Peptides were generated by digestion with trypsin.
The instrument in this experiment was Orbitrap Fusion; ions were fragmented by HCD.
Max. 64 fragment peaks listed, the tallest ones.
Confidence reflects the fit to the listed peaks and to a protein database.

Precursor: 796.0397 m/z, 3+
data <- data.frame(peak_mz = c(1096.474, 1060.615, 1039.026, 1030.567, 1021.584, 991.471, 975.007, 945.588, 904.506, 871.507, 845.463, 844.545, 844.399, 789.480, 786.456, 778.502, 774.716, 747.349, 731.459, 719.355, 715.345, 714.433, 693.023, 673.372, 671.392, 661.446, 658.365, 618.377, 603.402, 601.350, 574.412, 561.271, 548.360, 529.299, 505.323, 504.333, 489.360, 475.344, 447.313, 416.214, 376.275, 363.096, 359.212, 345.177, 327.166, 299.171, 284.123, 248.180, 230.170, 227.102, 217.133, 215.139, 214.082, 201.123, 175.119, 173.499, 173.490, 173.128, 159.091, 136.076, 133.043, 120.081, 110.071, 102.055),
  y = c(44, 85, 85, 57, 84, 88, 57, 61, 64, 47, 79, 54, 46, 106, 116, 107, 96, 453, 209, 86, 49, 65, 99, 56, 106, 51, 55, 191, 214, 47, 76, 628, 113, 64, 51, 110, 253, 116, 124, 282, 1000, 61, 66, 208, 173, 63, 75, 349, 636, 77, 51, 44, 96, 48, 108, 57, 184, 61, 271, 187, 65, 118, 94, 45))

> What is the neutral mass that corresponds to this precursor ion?
2385.097 Da, the result of (m/z minus 1.00728) times 3.

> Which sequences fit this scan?
[+229.1629]-ESDWPFC[+57.0215]SDEDWNIK[+229.1629] [confident, 99%]

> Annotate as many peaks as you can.
y1 376.275
y2 489.360
y3 603.402
y4 789.480
y5 904.506
b1 359.212
b3 561.271
b4 747.349
b5 844.399
b6 991.471
a4 719.355
int. C[+57.0215]SD 363.096
imm. E 102.055
imm. F 120.081
imm. C(cam) 133.043
imm. W 159.091
cleaved tag 230.170

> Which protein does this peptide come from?
Fibrinogen alpha chain (A0A8D1JIP8), residues 50 to 64 (shared; other genes: 15).

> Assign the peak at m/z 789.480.
The peak at m/z 789.480 is the ion y4, which here means the last 4 residues (WNIK), charge 1+.